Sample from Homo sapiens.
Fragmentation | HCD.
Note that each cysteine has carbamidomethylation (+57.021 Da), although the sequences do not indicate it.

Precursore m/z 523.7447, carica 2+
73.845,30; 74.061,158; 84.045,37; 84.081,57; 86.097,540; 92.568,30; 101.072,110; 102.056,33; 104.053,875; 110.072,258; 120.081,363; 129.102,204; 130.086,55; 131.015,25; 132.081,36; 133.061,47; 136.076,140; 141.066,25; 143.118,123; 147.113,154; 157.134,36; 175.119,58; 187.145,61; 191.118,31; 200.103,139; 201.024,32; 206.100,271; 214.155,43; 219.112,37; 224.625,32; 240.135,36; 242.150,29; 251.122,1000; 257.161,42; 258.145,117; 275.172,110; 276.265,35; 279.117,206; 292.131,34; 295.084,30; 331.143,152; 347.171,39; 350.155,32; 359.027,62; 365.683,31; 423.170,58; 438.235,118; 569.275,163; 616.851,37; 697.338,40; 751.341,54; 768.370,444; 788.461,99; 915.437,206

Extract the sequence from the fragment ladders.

The neutral mass calculated from the precursor m/z 523.7447 and charge 2+ is 1045.475 Da.

Take water plus a proton (19.018) as the start and read the y series from the C-terminus:
y1 147.113: +128.095 = K
y2 275.172: +128.059 = Q
y3 438.235: +163.063 = Y
y4 569.275: +131.040 = M
y5 697.338: +128.063 = Q
y6 768.370: +71.032 = A
y7 915.437: +147.067 = F
From the last y ion up to MH+: 131.05 = M

b ladder from the N-terminus, baseline proton = 1.007:
b2 279.117: +278.110 = a gap that fits D + Y, or F + M (order open)
b3 350.155: +71.038 = A

Match: MFAQMYQK, calculated mass 1045.473 Da.

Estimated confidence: firm, 99%
Assignments:
- a(2)+, 251.12
- imm M, 104.05
- y(6)+, 768.37
- imm F, 120.08
- y(7)+, 915.44
- b(2)+, 279.12
- y(1)-H2O+, 129.10
- y(4)+, 569.28
- y(1)+, 147.11
- internal-AQM, 331.14
- imm Y, 136.08
- internal-AQ, 200.10
- y(3)+, 438.24
- y(2)-NH3+, 258.15
- imm Q, 101.07
- y(2)+, 275.17
- internal-QMY, 423.17
- imm K-NH3, 84.08
- y(1)-NH3+, 130.09
- y(6)-NH3+, 751.34
- y(2)-H2O+, 257.16
- y(5)+, 697.34
- internal-FAQ, 347.17
- internal-FA, 219.11
- imm Q-NH3, 84.05
- internal-YQ, 292.13
- b(3)+, 350.16
- internal-FA-CO, 191.12